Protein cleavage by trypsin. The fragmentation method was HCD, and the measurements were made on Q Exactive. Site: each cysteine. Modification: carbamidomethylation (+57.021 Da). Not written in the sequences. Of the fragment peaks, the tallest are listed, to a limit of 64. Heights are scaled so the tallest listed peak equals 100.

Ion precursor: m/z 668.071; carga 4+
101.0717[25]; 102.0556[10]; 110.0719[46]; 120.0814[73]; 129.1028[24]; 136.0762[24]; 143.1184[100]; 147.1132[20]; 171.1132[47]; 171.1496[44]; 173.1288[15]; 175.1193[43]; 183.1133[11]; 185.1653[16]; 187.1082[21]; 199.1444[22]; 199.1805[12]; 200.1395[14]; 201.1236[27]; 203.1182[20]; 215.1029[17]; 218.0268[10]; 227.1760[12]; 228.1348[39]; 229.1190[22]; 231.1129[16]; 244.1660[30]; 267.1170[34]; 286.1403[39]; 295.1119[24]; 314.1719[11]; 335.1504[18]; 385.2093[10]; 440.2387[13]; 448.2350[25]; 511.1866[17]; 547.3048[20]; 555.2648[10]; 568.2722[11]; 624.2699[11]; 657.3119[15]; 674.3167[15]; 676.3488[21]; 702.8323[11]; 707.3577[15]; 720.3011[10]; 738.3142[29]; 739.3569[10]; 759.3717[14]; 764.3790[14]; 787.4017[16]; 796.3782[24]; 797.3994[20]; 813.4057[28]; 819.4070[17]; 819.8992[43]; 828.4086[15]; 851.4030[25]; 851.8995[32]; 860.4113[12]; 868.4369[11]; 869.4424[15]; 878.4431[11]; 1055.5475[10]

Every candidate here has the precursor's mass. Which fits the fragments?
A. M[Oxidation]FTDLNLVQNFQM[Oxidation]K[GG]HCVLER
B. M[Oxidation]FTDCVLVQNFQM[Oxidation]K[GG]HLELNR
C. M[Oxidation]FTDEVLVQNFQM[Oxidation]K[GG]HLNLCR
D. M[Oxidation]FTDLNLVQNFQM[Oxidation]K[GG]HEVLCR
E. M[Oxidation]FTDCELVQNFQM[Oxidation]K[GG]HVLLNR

(D)
Matches (b and y ions) = 12 for A, 3 for B, 5 for C, 15 for D and 3 for E.

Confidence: 0.99
Marked peaks: 175.1193 y1 | 335.1504 y2 | 448.2350 y3 | 547.3048 y4 | 676.3488 y5 | 813.4057 y6 | 1055.5475 y7 | 739.3569 y10 2+ | 796.3782 y11 2+ | 860.4113 y12 2+ | 295.1119 b2 | 511.1866 b4 | 624.2699 b5 | 738.3142 b6 | 851.4030 b7 | 657.3119 y9-NH3 2+ | 707.3577 y10-CH4SO 2+ | 764.3790 y11-CH4SO 2+ | 828.4086 y12-CH4SO 2+ | 851.8995 y12-NH3 2+ | 231.1129 b2-CH4SO | 674.3167 b6-CH4SO | 720.3011 b6-H2O | 787.4017 b7-CH4SO | 267.1170 a2 | 101.0717 Imm-Q | 102.0556 Imm-E | 110.0719 Imm-H | 120.0814 Imm-F